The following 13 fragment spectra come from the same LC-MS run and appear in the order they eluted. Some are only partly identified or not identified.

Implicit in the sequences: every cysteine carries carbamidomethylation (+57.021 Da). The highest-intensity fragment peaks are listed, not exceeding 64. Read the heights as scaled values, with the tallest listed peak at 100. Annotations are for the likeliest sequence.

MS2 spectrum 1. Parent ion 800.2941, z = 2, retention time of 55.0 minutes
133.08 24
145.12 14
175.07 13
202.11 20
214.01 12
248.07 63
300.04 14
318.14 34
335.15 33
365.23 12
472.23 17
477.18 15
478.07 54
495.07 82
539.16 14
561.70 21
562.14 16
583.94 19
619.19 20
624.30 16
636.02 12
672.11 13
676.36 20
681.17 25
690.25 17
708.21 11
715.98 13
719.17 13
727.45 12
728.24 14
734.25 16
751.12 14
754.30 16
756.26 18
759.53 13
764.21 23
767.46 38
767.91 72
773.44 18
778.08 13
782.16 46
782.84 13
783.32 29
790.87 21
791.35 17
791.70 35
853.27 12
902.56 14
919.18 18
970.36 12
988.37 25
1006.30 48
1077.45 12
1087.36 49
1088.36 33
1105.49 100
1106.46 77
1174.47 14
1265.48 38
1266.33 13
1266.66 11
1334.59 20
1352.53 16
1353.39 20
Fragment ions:
248.07 y2
335.15 y3
477.18 y4-18
478.07 y4-17
495.07 y4
672.11 b6
681.17 y6
791.70 precursor-18^2
919.18 b8
988.37 b9-18
1006.30 b9
1077.45 a10
1087.36 b10-18
1088.36 b10-18 isotope
1105.49 b10
1106.46 b10 isotope
1265.48 b11
1266.33 b11 isotope
1352.53 b12
Possible sequences:
1) FSDGQHCSSVCSND: very high
Precursor mass error: +0.7 ppm

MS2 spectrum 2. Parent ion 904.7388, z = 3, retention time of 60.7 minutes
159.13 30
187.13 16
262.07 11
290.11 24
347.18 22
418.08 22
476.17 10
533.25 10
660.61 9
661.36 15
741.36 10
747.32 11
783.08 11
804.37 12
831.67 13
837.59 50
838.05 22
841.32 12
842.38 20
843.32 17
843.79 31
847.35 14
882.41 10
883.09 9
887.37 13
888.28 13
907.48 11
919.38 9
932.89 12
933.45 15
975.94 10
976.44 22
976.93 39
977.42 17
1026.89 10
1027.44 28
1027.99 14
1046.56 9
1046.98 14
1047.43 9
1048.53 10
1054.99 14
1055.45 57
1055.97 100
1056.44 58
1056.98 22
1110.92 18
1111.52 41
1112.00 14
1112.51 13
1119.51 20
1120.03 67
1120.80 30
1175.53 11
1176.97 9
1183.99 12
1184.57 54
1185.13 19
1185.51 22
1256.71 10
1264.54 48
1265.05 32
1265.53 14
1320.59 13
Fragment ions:
159.13 a2
187.13 b2
347.18 b3
476.17 b4
533.25 y4
661.36 b6
804.37 y7
837.59 y15-18^2
882.41 y16^2
919.38 y8
932.89 y17^2
933.45 b9-17
976.44 y18^2
1026.89 y19^2
1048.53 y9
1055.45 y20^2
1119.51 y21^2
1183.99 y22^2
1320.59 y12
Possible sequences:
1) SVCEQGTSTAEQNSGKQ(+0.98)DATVQTER: low
2) SVCEQGTSTAEQN(+0.98)SGKQDATVQTER: very low
3) SVCEQGTSTAEQ(+0.98)NSGKQDATVQTER: very low
The doubt is over which residue is modified.

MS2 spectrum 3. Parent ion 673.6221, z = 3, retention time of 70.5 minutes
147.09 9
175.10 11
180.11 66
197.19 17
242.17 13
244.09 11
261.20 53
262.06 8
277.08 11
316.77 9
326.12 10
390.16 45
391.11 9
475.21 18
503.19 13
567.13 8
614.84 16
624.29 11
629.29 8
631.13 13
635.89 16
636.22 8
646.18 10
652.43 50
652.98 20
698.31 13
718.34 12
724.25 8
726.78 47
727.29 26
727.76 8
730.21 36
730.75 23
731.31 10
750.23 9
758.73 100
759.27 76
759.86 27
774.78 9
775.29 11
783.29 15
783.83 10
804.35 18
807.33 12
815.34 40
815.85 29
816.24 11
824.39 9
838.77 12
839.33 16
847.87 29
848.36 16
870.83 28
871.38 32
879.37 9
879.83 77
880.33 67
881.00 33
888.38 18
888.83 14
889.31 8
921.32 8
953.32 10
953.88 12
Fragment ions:
175.10 y1
261.20 b2
390.16 b3
391.11 b3 isotope
503.19 b4
567.13 y8^2 or b10^2
624.29 y9^2
636.22 y15^3
724.25 y5
730.21 y11^2
758.73 y12^2
815.34 y13^2
879.83 y14^2
953.88 y15^2
Possible sequences:
1) LM(+15.99)EIGPDDMNM(+31.99)EEYKR: low
2) LM(+15.99)EIGPDDM(+31.99)NMEEYKR: very low
The doubt is over which residue is modified.

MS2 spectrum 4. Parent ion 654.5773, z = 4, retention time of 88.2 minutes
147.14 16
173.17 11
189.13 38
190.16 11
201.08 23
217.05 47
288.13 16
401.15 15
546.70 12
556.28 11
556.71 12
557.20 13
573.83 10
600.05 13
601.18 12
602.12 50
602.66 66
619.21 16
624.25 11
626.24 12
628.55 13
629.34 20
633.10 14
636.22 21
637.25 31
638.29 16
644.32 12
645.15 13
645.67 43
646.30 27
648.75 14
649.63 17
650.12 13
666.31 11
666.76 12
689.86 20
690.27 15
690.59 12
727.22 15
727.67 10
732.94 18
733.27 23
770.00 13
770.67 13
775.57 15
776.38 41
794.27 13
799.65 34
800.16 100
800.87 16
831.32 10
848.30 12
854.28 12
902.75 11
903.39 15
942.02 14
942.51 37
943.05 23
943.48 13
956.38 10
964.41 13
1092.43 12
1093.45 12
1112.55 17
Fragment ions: nothing assigned
Possible sequences: no peptide assigned

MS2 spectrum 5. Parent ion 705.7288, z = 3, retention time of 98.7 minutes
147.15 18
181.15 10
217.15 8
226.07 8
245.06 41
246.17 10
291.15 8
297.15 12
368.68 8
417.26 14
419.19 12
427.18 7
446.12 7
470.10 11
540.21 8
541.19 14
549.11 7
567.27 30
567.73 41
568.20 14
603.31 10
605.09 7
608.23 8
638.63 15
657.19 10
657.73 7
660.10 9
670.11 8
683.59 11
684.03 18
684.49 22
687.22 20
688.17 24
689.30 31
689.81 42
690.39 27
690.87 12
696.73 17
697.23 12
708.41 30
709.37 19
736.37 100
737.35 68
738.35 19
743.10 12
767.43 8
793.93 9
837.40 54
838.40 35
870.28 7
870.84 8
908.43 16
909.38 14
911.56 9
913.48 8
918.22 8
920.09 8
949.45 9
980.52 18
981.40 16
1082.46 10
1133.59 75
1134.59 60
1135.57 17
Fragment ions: nothing assigned
Possible sequences: unidentified

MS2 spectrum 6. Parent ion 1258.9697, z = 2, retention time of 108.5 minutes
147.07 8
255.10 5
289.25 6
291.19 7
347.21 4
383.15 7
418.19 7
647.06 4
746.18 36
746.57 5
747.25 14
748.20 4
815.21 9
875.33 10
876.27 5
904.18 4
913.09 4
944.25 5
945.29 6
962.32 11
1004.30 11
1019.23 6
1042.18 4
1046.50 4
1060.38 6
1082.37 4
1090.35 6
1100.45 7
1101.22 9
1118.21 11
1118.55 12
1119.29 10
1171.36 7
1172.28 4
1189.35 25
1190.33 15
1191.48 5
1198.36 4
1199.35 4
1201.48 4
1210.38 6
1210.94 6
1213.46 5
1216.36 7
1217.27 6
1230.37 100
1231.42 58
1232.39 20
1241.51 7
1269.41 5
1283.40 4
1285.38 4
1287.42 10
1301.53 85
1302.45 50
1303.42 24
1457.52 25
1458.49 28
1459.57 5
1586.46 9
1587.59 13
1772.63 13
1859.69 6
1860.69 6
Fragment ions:
289.25 y2
418.19 y3
647.06 b6-98
746.18 y6
875.33 y7
876.27 y7 isotope
913.09 b7-18
962.32 b8-98
1004.30 y8
1019.23 b9-98
1042.18 b8-18
1060.38 b8
1118.21 b10-98
1189.35 b11-98
1190.33 b11-98 isotope
1198.36 b10-18
1213.46 y10-17
1216.36 b10
1217.27 b10 isotope
1230.37 y10
1231.42 y10 isotope
1269.41 b11-18
1283.40 y11-18
1287.42 b11
1301.53 y11
1302.45 y11 isotope
1457.52 y13
1458.49 y13 isotope
1586.46 y14
1772.63 y15
1859.69 y16
1860.69 y16 isotope
Possible sequences:
1) CSDS(+79.97)QSWEGVAPEEEPCAENR: low
2) CS(+79.97)DSQSWEGVAPEEEPCAENR: low
3) CSDSQS(+79.97)WEGVAPEEEPCAENR: very low
The doubt is over which residue is modified.

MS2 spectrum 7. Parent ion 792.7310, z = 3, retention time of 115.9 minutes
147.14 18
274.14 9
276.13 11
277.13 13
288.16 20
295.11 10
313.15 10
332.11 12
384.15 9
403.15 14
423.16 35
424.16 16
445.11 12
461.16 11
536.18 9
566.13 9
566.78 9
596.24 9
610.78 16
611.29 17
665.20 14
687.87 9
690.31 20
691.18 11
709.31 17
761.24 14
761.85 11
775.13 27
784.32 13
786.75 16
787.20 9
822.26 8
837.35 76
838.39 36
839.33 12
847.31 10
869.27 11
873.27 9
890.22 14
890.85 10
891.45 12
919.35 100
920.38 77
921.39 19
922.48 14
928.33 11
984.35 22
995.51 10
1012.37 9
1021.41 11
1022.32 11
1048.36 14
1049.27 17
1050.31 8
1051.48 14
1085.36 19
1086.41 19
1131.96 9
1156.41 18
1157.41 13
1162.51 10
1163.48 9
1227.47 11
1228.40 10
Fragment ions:
147.14 y1
276.13 y2
288.16 y5^2
596.24 b6
611.29 b12^2
687.87 b14-18^2
690.31 y6
691.18 y6 isotope
709.31 b7
786.75 precursor-18^3
837.35 b8 or y7
890.85 y16^2
984.35 y8
1021.41 b10
1085.36 y9
1131.96 y21^2
1156.41 y10
1157.41 y10 isotope
1227.47 y11
1228.40 y11 isotope
Possible sequences:
1) LPIGNTIQPSQAATFM(+15.99)N(+0.98)DAIEK: moderate

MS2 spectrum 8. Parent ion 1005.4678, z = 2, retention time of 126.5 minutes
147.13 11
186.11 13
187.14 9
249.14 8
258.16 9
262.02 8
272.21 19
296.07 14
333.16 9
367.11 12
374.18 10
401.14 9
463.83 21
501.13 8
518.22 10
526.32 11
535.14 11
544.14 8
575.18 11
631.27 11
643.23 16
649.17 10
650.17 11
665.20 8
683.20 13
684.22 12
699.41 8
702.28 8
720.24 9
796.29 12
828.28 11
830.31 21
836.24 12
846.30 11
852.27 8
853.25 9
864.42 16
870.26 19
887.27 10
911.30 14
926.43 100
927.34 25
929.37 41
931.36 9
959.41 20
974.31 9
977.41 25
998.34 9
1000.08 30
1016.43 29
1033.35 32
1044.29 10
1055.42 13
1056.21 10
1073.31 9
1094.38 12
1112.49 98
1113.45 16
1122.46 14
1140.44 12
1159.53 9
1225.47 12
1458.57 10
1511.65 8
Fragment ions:
296.07 y2
367.11 y3
374.18 b3
535.14 y5-17
544.14 b5-18
631.27 b6-18
649.17 b6
702.28 b7-18
720.24 b7
796.29 y7-17
846.30 b9-18
852.27 y8-18
853.25 y8-17
864.42 b9
870.26 y8
959.41 b10-18
977.41 b10
1033.35 y9
1112.49 a11
1122.46 b11-18
1140.44 b11
1458.57 b14
Possible sequences:
1) ILM(+15.99)TSSASGIYGNFGQANY: very high
Precursor mass error: +0.5 ppm

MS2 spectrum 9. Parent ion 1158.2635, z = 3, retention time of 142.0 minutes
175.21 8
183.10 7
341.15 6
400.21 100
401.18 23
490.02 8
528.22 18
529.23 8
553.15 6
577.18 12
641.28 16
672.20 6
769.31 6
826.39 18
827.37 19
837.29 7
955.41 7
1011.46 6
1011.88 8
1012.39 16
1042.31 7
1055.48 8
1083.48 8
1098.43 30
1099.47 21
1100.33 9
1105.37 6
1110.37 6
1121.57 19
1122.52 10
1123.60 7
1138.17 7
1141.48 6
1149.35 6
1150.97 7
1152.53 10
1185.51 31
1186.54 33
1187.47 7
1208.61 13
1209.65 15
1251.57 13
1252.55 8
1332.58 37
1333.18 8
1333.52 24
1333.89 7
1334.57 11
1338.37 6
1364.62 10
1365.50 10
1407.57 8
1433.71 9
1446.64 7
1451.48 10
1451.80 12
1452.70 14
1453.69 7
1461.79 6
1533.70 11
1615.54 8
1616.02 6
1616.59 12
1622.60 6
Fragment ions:
175.21 y1
341.15 b4
400.21 y4
401.18 y4 isotope
528.22 y5
529.23 y5 isotope
553.15 b6
577.18 b11^2
641.28 y6
769.31 y7
826.39 y8
1011.88 y19^2
1055.48 y20^2
1098.43 y11
1099.47 y11 isotope
1110.37 y31^3
1152.53 b11
1185.51 y12
1251.57 b12
1252.55 b12 isotope
1332.58 y13
1364.62 b13
1365.50 b13 isotope
1407.57 b27-18^2
1433.71 b14-18
1451.80 b14 or y27-18^2
1615.54 y30^2
Possible sequences:
1) GSVPIVNLKDEVLSPSW(+3.99)DSLFSGSQGQLQPGAR: moderate

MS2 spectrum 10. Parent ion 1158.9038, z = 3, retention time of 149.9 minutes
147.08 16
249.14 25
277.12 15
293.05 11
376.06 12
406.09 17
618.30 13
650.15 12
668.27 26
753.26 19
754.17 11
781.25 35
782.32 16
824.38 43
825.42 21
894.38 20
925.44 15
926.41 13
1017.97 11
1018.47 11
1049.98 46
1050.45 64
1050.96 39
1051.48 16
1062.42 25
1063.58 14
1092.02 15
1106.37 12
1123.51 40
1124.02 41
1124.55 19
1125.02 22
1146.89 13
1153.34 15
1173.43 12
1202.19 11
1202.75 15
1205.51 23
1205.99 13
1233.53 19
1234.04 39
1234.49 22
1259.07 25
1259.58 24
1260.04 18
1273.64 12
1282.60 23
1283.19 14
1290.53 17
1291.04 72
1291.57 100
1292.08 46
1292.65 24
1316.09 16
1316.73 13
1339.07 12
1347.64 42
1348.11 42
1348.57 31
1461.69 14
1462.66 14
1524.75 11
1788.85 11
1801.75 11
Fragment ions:
249.14 a2
277.12 b2
406.09 b3
650.15 b5-18
668.27 b5
753.26 a6
781.25 b6
782.32 b6 isotope
824.38 y7
825.42 y7 isotope
894.38 b7 or b15^2
925.44 y8
1050.45 y18^2
1062.42 y9
1063.58 y9 isotope
1124.02 y19^2
1205.51 y20^2
1234.04 y21^2
1291.57 y22^2
1348.11 y23^2
1461.69 y25^2
1524.75 y13
1801.75 y15
Possible sequences:
1) LYEFDLIN(+0.98)GYFPTVNYTTM(+15.99)IHTPENPVIR: low
2) LYEFDLINGYFPTVN(+0.98)YTTM(+15.99)IHTPENPVIR: very low
The doubt is over which residue is modified.

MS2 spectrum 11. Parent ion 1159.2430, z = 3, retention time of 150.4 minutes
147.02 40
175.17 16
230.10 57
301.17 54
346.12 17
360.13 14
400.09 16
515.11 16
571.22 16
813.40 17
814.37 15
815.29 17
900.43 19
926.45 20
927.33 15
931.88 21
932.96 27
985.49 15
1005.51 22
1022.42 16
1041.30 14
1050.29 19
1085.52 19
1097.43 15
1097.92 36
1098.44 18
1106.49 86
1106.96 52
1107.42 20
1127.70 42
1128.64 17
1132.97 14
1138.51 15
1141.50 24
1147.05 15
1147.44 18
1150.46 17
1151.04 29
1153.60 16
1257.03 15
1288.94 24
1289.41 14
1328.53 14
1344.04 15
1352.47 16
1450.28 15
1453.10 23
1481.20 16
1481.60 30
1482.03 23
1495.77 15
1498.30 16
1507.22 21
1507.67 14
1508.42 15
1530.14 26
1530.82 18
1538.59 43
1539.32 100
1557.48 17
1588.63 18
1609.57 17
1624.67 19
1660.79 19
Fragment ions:
175.17 y1
230.10 b3
301.17 b4
360.13 y3
400.09 b5
515.11 b6
900.43 b10
985.49 a11
1022.42 y9
1106.49 y31^3
1150.46 y10
1153.60 precursor-18^3
1288.94 y23^2
1352.47 y24^2
1453.10 y26^2
1481.60 y27^2
1538.59 y28^2
1588.63 y29^2
1609.57 y15
Possible sequences:
1) SAAAVDGSLQLLDIIHYVN(+0.98)GVSTQGM(+15.99)TLEDANR: low
2) SAAAVDGSLQLLDIIHYVNGVSTQ(+0.98)GM(+15.99)TLEDANR: very low
The doubt is over which residue is modified.

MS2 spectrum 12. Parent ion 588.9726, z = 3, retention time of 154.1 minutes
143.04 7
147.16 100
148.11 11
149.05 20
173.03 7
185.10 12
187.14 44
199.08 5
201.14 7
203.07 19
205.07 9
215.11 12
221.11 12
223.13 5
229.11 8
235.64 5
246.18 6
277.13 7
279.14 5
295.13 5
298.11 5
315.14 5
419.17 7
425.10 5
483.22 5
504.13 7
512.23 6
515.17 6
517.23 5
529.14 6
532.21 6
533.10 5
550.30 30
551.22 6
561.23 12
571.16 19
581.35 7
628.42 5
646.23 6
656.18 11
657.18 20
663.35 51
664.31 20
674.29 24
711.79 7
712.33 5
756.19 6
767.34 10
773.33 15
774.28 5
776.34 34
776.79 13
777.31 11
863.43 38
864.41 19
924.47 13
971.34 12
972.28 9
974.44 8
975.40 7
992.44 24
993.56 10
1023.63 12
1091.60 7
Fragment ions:
143.04 b2
147.16 y1
229.11 y2-17
246.18 y2
419.17 y3-17
504.13 b5
550.30 y4
551.22 y4 isotope
561.23 b6
656.18 b7-18 or b13-18^2
657.18 b7-17
663.35 y5
664.31 y5 isotope
674.29 b7
773.33 b8
774.28 b8 isotope
776.34 y6
863.43 y7
864.41 y7 isotope
992.44 y8
993.56 y8 isotope
1091.60 y9
Possible sequences:
1) AASNCGIVESILNW(+3.99)VK: high
Precursor mass error: +4.7 ppm

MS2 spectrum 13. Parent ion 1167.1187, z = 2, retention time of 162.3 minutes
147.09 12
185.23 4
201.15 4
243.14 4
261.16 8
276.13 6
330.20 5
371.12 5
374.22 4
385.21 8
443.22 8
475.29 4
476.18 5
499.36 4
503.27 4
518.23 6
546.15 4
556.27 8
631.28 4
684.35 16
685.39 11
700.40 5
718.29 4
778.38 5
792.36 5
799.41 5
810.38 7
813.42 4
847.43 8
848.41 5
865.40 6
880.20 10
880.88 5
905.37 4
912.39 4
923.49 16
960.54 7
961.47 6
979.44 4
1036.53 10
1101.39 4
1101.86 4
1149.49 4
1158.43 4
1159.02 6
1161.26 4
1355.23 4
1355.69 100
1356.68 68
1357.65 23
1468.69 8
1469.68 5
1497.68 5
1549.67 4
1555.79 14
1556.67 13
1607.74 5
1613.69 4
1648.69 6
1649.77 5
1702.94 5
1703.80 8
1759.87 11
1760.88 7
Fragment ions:
243.14 b2-18
261.16 b2
374.22 b3
385.21 y3
475.29 a4
503.27 b4
631.28 b5
684.35 y6
778.38 b6
799.41 y7
847.43 b7-18
865.40 b7
912.39 y8
960.54 b8-18
1355.69 y12
1356.68 y12 isotope
1468.69 y13
1469.68 y13 isotope
1555.79 y14
1556.67 y14 isotope
1649.77 b14
1702.94 y15
Possible sequences:
1) LFLEQFSIPSCVLN(+0.98)GELPLR: high
Precursor mass error: +3.9 ppm

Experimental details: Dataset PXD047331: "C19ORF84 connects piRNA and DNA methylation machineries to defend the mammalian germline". The biological material was derived from Mus musculus. Protein cleavage by trypsin. Instrument used: Orbitrap Fusion Lumos. Fragmentation used: HCD. Fragments were measured at unit resolution, so match them within 0.5 m/z.